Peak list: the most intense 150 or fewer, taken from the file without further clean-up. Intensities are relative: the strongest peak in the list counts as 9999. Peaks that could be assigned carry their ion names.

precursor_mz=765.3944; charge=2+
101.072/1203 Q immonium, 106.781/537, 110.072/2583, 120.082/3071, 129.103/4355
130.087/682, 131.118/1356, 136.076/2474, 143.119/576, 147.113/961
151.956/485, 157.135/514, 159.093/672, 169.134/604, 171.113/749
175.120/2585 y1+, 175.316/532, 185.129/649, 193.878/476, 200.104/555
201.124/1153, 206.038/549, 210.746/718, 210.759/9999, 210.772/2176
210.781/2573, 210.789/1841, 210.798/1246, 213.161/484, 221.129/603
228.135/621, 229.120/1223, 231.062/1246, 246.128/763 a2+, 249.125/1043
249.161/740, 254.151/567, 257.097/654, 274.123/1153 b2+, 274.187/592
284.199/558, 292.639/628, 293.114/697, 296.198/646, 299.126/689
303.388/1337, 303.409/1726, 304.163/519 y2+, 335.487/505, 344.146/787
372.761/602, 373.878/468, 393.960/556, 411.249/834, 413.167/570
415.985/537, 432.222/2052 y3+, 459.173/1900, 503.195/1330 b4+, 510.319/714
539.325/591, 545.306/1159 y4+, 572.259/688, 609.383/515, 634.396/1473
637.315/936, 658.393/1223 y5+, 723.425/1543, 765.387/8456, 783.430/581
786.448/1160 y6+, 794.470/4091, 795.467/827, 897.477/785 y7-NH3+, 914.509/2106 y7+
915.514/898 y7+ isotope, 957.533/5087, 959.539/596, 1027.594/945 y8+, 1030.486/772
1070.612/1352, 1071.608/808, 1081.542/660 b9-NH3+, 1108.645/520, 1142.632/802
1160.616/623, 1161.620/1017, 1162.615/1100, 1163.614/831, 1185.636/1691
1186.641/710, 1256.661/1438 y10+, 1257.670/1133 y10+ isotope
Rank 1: LC[+57.0215]NDLQQLIQER [0.99]
Modified residues: carbamidomethylation on C2
Formula: C63H108N20O22S
Calculated mass: 1528.7668 Da
Mass error: +4.9 ppm
Backbone bonds with an ion: 9 of 11
Protein match: Syndapin, isoform C (Synd, A0A0B4KH28)
Position in protein: 36-47
Precursor neutral mass: 1528.774 Da

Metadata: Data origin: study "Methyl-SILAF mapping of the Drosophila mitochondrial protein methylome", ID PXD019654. The sample under study is from Drosophila melanogaster. Proteolysis: trypsin. MS/MS fragmentation: HCD.